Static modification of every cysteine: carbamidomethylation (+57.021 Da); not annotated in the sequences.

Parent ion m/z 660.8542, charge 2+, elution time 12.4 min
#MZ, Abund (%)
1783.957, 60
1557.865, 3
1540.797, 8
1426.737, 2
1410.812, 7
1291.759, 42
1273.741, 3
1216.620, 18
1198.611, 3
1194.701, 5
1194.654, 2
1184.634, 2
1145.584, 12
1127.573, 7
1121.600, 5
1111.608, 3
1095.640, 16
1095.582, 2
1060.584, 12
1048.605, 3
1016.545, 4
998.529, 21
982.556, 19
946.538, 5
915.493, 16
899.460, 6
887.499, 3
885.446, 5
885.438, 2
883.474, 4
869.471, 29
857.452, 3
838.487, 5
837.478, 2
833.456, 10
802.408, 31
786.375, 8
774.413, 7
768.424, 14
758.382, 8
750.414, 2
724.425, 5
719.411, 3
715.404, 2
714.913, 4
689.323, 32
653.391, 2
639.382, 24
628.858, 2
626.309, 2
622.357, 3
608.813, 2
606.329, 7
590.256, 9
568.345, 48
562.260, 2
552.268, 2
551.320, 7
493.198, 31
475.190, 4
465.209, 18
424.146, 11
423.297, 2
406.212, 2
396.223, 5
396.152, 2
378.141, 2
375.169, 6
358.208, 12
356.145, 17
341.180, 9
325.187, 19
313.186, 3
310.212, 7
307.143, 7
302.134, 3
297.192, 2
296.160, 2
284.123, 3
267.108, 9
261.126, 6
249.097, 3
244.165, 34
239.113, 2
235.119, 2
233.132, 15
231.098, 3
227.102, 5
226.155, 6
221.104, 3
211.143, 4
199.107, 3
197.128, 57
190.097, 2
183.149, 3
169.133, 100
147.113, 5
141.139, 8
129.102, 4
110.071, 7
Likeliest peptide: M[+15.9949]ININILSVCK (0.90)
Modified residues: oxidation on M1
Formula: C56H101N15O17S2
Calculated monoisotopic mass: 1319.6941 Da
Precursor mass error: -0.2 ppm
Share of listed intensity explained: 15%
Marked peaks:
mz,ion
147.113,y1
307.143,y2
406.212,y3
606.329,y5
719.411,y6
833.456,y7
946.538,y8
1060.584,y9
261.126,b2
375.169,b3
915.493,b8
129.102,y1-H2O
197.128,b2-CH4SO
233.132,a2
887.499,a8
628.858,precursor-CH4SO++

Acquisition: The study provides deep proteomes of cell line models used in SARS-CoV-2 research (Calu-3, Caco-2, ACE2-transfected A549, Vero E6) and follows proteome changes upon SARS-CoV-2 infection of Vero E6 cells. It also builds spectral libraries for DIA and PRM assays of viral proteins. Sample details: material: cells. The digest was prepared with trypsin. Acquisition was done on Orbitrap Fusion Lumos.